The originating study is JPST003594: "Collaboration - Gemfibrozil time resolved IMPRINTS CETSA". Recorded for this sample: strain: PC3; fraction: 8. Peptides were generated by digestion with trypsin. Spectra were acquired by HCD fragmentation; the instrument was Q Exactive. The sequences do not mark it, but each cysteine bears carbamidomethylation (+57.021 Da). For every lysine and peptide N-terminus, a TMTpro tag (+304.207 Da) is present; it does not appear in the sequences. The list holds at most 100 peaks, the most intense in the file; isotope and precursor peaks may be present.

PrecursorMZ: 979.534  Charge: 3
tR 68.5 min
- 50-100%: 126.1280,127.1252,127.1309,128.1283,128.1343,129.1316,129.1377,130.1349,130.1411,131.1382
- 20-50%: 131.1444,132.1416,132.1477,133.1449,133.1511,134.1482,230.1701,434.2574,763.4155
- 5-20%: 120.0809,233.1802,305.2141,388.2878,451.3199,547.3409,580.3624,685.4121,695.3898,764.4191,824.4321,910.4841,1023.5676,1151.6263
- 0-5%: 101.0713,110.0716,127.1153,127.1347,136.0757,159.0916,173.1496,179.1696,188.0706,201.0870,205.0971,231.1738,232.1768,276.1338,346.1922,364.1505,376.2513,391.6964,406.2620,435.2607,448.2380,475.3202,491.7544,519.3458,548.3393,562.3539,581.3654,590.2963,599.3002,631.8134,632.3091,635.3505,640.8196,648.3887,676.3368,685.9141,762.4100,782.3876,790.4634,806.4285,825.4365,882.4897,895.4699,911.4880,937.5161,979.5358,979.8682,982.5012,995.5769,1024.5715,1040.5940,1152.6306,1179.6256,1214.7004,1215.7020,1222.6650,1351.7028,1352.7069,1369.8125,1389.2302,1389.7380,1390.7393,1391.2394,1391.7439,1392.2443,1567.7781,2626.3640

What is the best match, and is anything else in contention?
ELTDFLQAETDKLEDEK
Estimated confidence: firm, 99%

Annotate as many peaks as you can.
101.0713 Q immonium, 120.0809 F immonium, 126.1280 reporter ion, 127.1252 reporter ion, 127.1309 reporter ion, 127.1347 reporter ion, 128.1283 reporter ion, 128.1343 reporter ion, 129.1316 reporter ion, 129.1377 reporter ion, 130.1349 reporter ion, 130.1411 reporter ion, 131.1382 reporter ion, 131.1444 reporter ion, 132.1416 reporter ion, 132.1477 reporter ion, 133.1449 reporter ion, 133.1511 reporter ion, 134.1482 reporter ion, 201.0870 internal AE, 305.2141 tag ion, 364.1505 internal TDF, 406.2620 a1, 434.2574 b1, 435.2607 b1 isotope, 451.3199 y1, 519.3458 a2, 547.3409 b2, 548.3393 internal DK, 562.3539 y2-H2O, 580.3624 y2, 581.3654 y2 isotope, 648.3887 b3, 685.4121 y6 2+, 685.9141 y6 2+ isotope, 695.3898 y3, 763.4155 b4, 764.4191 b4 isotope, 790.4634 internal DKLE, 806.4285 y4-H2O, 824.4321 y4, 825.4365 y4 isotope, 882.4897 a5, 910.4841 b5, 911.4880 b5 isotope, 937.5161 y5, 979.5358 parent 3+, 979.8682 parent 3+ isotope, 995.5769 a6, 1023.5676 b6, 1024.5715 b6 isotope, 1151.6263 b7, 1152.6306 b7 isotope, 1222.6650 b8, 1351.7028 b9, 1352.7069 b9 isotope, 1369.8125 y6, 1567.7781 b11

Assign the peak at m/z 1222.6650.
The ion b8 gives the peak at m/z 1222.6650; it corresponds to the first 8 residues (ELTDFLQA), charge 1+.

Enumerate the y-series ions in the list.
y1, y2, y3, y4, y5 and y6.

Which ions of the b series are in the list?
b1, b2, b3, b4, b5, b6, b7, b8, b9 and b11.

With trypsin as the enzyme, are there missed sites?
Count: 1. Location: after K12.